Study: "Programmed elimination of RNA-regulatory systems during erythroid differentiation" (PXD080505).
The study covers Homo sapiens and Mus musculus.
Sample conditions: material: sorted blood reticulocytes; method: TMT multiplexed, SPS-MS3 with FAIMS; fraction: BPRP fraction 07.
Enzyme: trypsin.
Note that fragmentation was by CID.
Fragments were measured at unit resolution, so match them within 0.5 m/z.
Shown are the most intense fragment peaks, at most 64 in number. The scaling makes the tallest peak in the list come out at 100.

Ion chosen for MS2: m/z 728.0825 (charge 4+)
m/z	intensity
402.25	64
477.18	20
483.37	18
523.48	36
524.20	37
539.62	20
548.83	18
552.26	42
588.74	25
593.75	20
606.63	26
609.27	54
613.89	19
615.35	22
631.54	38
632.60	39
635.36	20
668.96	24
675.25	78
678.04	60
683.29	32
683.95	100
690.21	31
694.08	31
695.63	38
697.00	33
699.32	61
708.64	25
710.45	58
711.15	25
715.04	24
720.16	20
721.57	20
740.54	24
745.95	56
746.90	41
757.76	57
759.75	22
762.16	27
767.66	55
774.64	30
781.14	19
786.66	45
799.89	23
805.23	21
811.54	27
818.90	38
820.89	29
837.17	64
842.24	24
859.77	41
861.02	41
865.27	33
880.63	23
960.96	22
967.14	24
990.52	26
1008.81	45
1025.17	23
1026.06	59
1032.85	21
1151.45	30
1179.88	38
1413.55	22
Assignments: 675.25 = y6, 402.25 = y3, 699.32 = b11^2+, 757.76 = y12^2+, 609.27 = b4, 1008.81 = y16^2+, 552.26 = b3, 1179.88 = y20^2+, 524.20 = a3, 1151.45 = y19^2+, 811.54 = b13^2+, 990.52 = y8, 708.64 = y11^2+, 1025.17 = b16^2+, 483.37 = b8^2+, 548.83 = b9^2+
Candidate sequences:
1. [+229.1629]-ANHGPGMAMNWPQFEEWSADLNR and a sodium ion in place of a proton (+21.982 Da), position not fixed by the fragments	90%
Measured neutral mass: 2908.301 Da